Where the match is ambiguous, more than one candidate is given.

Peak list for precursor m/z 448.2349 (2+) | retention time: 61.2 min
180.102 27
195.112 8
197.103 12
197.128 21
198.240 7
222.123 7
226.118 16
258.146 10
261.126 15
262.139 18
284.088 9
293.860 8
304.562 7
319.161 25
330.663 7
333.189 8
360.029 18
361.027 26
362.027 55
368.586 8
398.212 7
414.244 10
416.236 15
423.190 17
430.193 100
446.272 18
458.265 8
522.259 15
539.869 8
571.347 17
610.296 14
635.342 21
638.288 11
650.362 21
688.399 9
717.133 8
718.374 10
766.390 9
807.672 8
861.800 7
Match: LM(ox)IVM(ox)EK (90%)
Calculated monoisotopic mass: 894.4555 Da; Intensity explained: 20%; Bond coverage: 3 of 6; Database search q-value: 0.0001; Protein: Histidine--tRNA ligase (hisS, Q8KFT6); Position in protein: 313-319; Order not fixed by the main ion series: L1-M2, M5-K7
Peak annotations:
b2-CH4SO	197.128
y2-H2O	258.146
b2	261.126
prec-CH4SO²⁺	416.236
y3	423.190
y4	522.259
y5-CH4SO	571.347
y5	635.342

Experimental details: Sample origin: Chlorobaculum tepidum TLS. Lysis in S-TRAP buffer, TCEP/IAA, S-TRAP digestion, C18 desalting; nanoLC (C18, 45 min gradient for globules, 180 min for cells) on Orbitrap Fusion Lumos, DDA, HCD. Conditions of this sample: material: whole cell lysate; time: 20 hours post incubation. Protein digestion was performed with trypsin. Tandem mass spectra were obtained by HCD.